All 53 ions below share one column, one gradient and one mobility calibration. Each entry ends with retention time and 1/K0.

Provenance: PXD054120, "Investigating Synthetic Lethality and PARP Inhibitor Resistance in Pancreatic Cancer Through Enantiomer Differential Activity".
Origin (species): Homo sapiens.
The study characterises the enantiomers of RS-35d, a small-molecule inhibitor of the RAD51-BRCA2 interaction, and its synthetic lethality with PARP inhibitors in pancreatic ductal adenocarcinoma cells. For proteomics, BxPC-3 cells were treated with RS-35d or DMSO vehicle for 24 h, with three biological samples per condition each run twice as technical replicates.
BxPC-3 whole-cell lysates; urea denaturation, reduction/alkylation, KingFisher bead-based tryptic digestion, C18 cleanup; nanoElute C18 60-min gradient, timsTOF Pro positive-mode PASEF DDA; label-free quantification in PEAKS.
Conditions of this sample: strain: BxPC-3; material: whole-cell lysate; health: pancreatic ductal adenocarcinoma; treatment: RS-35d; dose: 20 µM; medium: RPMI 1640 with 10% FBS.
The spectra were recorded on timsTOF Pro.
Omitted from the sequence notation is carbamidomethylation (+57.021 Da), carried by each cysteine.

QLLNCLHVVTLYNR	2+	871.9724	38.5	1.146
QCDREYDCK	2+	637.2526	10.3	0.914
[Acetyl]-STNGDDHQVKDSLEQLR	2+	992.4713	27.0	1.143
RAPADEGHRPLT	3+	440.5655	11.7	0.796
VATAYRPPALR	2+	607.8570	22.0	0.952
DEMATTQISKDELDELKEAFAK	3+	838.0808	52.1	1.071
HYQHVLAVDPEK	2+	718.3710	18.4	1.008
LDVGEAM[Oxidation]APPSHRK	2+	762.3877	24.3	1.011
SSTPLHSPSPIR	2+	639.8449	19.1	0.945
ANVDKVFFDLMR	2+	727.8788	43.8	1.034
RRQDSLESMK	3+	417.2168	11.5	0.748
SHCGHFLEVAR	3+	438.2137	16.8	0.805
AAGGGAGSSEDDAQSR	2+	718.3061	10.8	0.949
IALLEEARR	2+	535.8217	24.1	0.894
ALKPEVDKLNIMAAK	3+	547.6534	29.2	0.898
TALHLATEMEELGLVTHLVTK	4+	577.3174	49.1	0.911
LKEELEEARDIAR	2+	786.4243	23.4	1.082
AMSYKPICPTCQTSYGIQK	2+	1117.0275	27.6	1.204
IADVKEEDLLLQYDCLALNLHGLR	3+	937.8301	49.8	1.143
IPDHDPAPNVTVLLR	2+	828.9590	36.0	1.076
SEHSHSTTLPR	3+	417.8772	10.3	0.764
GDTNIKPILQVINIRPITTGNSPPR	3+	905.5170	42.4	1.048
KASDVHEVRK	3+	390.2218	5.0	0.717
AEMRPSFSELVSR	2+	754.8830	31.4	1.031
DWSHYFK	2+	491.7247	30.3	0.835
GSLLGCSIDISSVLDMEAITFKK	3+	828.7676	56.9	1.080
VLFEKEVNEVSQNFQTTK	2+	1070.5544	38.2	1.228
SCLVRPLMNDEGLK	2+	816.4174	30.1	1.067
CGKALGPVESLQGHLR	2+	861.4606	39.3	1.162
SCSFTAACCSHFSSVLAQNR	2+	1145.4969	31.5	1.222
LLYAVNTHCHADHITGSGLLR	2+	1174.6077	28.7	1.275
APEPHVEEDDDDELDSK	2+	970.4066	21.6	1.133
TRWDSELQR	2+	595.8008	20.6	0.898
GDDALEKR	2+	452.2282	10.8	0.799
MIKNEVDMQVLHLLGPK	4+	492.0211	40.2	0.823
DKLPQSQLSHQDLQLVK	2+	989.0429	28.1	1.179
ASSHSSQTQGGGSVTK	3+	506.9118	7.1	0.766
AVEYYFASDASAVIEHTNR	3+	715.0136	57.9	0.993
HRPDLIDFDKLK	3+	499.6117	28.1	0.823
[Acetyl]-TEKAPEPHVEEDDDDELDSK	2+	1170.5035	24.6	1.212
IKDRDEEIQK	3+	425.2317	10.6	0.714
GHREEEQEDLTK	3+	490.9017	8.0	0.796
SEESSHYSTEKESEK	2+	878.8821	7.5	1.067
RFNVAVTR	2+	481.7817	17.6	0.823
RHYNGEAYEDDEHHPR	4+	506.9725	7.9	0.762
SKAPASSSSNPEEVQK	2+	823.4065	12.0	1.026
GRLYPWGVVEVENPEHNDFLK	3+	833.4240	41.3	1.105
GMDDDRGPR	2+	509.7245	11.4	0.835
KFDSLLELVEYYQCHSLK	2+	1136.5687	51.1	1.348
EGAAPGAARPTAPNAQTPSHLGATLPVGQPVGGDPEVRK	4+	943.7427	29.5	1.130
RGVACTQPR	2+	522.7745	7.4	0.869
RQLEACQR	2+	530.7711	10.2	0.855
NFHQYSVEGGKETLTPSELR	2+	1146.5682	27.4	1.233